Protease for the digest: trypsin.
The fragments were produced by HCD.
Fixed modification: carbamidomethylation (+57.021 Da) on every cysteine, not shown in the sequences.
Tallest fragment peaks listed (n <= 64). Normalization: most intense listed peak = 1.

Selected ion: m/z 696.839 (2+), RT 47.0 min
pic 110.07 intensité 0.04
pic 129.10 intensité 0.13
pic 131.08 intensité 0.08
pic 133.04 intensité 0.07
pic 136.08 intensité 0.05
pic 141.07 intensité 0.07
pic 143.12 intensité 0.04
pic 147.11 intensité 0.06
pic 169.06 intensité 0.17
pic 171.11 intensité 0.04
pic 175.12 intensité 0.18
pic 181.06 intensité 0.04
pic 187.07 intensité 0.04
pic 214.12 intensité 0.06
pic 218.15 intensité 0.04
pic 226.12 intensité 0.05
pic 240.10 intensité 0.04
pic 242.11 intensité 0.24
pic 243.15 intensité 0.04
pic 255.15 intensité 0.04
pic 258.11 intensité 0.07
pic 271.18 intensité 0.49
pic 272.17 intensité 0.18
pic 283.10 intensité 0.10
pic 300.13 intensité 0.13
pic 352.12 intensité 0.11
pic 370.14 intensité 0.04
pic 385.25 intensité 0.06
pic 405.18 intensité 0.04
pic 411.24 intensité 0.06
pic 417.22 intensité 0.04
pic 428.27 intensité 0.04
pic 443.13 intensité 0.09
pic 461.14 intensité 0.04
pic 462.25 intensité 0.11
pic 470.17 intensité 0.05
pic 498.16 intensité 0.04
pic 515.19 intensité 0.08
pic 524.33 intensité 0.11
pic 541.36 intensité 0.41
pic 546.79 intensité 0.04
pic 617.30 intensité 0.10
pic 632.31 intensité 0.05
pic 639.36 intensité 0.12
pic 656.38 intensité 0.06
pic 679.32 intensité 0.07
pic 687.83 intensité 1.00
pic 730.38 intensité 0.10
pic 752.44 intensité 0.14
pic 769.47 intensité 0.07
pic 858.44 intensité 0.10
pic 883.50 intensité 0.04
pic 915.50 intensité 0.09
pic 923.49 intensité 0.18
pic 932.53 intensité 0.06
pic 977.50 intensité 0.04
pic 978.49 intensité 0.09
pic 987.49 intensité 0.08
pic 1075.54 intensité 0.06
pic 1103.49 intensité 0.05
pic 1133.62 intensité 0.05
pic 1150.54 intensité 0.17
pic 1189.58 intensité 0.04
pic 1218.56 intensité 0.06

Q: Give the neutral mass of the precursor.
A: 1391.663 Da, calculated as (m/z − 1.00728) × 2.

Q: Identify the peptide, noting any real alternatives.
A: [Acetyl]-SGNCYLDIRPR
Probability correct: 99%

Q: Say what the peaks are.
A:
mz,ion
687.83,prec-H2O^2
541.36,y4
272.17,y2
175.12,y1
169.06,b2-H2O
752.44,y6-NH3
639.36,y5-NH3
524.33,y4-NH3
283.10,b3-H2O
443.13,b4-H2O
915.50,y7-NH3
133.04,C(cam) immonium
769.47,y6
932.53,y7
411.24,y3-NH3
1218.56,b10
656.38,y5
136.08,Y immonium
632.31,y10^2
1103.49,b9-H2O
187.07,b2
428.27,y3
546.79,y8^2
1189.58,y9-NH3
461.14,b4
255.15,y2-NH3